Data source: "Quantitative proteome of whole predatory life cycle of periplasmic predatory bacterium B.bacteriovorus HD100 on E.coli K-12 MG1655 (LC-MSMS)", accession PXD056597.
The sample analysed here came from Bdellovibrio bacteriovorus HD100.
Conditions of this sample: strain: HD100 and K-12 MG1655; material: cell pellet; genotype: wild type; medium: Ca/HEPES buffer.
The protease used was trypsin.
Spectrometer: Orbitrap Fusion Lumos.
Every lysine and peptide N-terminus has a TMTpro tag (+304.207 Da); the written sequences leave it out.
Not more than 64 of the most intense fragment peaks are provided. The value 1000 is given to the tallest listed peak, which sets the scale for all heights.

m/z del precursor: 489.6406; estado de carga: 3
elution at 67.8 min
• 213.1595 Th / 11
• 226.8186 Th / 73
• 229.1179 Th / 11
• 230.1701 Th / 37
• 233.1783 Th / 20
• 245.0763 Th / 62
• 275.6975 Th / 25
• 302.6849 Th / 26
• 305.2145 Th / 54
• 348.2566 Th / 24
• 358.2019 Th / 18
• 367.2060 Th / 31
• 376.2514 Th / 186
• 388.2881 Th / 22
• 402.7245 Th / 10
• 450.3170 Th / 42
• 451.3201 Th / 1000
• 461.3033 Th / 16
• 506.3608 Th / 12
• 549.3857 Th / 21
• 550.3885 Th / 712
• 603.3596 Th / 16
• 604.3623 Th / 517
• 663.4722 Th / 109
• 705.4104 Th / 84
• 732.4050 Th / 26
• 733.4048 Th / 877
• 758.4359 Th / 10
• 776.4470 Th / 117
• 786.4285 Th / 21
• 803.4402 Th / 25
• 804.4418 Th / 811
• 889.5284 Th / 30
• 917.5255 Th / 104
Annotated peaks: 213.1595 internal LV; 229.1179 internal LD; 245.0763 internal DE; 275.6975 y2++; 305.2145 cleaved tag; 348.2566 a1; 376.2514 b1; 451.3201 y1; 550.3885 y2; 604.3623 b3; 663.4722 y3; 705.4104 a4; 733.4048 b4; 776.4470 a5; 786.4285 b5-H2O; 804.4418 b5; 889.5284 a6; 917.5255 b6
Leading candidate: ALDEALVK, probability 99%
Modifications: only the fixed ones | Theoretical neutral mass: 1465.9001 Da | Error: -0.1 ppm | Intensity explained: 92% | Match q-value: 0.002 | Measured neutral mass: 1465.900 Da | Stretches of unproven order: L2-D3